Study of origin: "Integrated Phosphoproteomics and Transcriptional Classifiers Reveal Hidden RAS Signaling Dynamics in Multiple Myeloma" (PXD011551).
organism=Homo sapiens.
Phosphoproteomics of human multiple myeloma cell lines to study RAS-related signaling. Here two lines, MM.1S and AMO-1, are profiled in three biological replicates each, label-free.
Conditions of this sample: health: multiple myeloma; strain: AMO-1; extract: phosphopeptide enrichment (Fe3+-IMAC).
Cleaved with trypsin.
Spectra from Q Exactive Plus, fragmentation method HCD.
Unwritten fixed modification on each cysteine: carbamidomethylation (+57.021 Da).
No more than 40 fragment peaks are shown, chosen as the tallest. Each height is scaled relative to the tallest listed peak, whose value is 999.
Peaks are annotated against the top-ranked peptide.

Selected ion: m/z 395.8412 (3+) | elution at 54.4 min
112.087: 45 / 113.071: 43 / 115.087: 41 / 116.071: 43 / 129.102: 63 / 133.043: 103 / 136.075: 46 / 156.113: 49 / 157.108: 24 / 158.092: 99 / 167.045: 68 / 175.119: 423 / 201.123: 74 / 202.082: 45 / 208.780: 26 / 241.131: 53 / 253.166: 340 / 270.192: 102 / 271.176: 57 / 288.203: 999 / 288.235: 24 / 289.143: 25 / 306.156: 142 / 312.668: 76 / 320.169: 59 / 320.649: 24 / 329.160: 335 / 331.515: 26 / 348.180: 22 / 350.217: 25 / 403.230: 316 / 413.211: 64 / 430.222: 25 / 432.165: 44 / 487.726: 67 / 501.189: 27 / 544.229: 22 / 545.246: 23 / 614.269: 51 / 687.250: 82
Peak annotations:
112.087,immonium R-NH3
133.043,immonium C(cam)
157.108,y1-H2O
158.092,y1-NH3
175.119,y1
253.166,b2-NH3
270.192,b2
271.176,y2-NH3
288.203,y2
403.230,y3
430.222,b3
432.165,internal RCD
487.726,y8-H3PO4++
545.246,b4
614.269,b5-H3PO4
Best match: LRCDS[Phospho]ADLR
Confidence in the match: 99%
Modifications: phosphorylation on S5
Calculated mass: 1184.5009 Da
Matched intensity: 64%
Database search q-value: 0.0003
From protein: Bcl-2-associated transcription factor 1 (BCLAF1, Q9NYF8)
Residues: 686-694